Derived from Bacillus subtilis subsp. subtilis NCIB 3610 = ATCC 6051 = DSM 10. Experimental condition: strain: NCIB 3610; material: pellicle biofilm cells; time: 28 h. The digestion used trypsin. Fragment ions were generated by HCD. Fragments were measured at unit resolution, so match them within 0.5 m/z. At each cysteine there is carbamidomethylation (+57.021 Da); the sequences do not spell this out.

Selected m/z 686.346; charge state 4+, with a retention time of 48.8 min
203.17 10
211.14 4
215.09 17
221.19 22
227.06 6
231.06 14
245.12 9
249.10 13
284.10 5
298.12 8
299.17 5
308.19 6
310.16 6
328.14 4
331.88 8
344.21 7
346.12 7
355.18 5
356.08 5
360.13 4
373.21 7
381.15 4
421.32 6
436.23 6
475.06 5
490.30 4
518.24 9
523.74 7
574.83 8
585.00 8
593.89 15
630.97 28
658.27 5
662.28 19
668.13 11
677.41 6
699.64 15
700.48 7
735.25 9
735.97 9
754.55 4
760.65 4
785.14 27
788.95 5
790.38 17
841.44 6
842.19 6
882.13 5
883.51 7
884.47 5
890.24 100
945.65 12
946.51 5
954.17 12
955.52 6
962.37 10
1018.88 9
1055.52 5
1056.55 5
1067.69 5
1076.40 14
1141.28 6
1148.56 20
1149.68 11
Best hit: LTFTEDEQPIVAHIWGDKPENFR [99%]
Mods: none; Molecular formula: C125H184N32O38; Theoretical neutral mass: 2741.3449 Da; Intensity explained: 50%; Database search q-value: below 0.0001; From protein: Probable tRNA-dihydrouridine synthase 2 (dus2, O31546); Protein positions: 63-85
Interpreted peaks:
y3 436.23
y5 662.28
y5^2+ 331.88
y6 790.38
y8 962.37
y9 1148.56
y9^2+ 574.83
y11^2+ 699.64
y12^2+ 735.25
y13^2+ 785.14
y14^2+ 841.44
y15^2+ 890.24
y15^3+ 593.89
y16^2+ 954.17
y17^2+ 1018.88
y18^2+ 1076.40
b2 215.09
b3-18 344.21
y9 iso1 1149.68